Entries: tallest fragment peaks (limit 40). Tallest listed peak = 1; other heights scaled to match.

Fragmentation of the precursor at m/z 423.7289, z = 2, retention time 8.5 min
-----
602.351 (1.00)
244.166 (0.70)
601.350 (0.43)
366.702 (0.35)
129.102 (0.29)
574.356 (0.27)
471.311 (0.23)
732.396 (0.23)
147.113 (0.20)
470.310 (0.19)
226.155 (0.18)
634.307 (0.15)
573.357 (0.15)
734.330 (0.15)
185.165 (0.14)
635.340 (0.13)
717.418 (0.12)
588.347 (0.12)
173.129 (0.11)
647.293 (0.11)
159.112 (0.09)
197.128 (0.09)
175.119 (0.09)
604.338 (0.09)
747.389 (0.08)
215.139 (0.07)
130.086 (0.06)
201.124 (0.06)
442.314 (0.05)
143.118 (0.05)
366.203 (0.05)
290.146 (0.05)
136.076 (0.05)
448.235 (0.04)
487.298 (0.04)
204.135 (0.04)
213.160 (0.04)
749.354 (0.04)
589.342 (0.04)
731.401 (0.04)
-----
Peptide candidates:
* VLDESVGK (prob. 90%)
Formula: C36H63N9O14
Precursor mass error: -7.3 ppm
Share of listed intensity explained: 16%
Bonds covered: 4 of 7
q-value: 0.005
Observed mass: 845.443 Da
Residues whose order the peaks leave open: D3-V6
Peak labels: y1-H2O = 129.102; y1 = 147.113; y6 = 634.307; a2 = 185.165; y7 = 747.389; y1-NH3 = 130.086; y2 = 204.135; b2 = 213.160

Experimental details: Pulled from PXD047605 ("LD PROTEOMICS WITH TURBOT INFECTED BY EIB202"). Sampled organism(s): Scophthalmus maximus. Digestion was done with trypsin. MS/MS on Q Exactive HF, fragmentation by HCD.